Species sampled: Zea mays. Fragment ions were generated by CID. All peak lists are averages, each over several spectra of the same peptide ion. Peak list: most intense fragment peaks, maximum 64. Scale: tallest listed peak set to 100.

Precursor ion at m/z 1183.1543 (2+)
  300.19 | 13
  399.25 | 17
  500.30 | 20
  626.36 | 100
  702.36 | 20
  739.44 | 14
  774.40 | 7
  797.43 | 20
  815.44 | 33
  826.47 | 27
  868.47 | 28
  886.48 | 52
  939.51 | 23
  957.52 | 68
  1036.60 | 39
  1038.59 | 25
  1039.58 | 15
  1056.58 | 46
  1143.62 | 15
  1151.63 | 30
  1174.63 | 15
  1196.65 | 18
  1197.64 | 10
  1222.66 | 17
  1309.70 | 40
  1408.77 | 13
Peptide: SIVVTSDLAAVSADPISLPLFIH
Probability correct: 0.99
Modifications: none
Elemental formula: C109H177N25O33
Calculated mass: 2364.2941 Da
Intensity explained: 94%
Cleavages seen: 14 of 22
Fragment matches: 626.36 (y(5)) | 739.44 (y(6)) | 826.47 (y(7)) | 1036.60 (y(9)) | 1151.63 (y(10)) | 1222.66 (y(11)) | 1309.70 (y(12)) | 1408.77 (y(13)) | 300.19 (b(3)) | 399.25 (b(4)) | 500.30 (b(5)) | 702.36 (b(7)) | 815.44 (b(8)) | 886.48 (b(9)) | 957.52 (b(10)) | 1056.58 (b(11)) | 1143.62 (b(12)) | 797.43 (b(8)-18) | 868.47 (b(9)-18) | 939.51 (b(10)-18) | 1196.65 (b(13)-18) | 1174.63 (precursor-17(2+)) | 1197.64 (b(13)-18 M+1)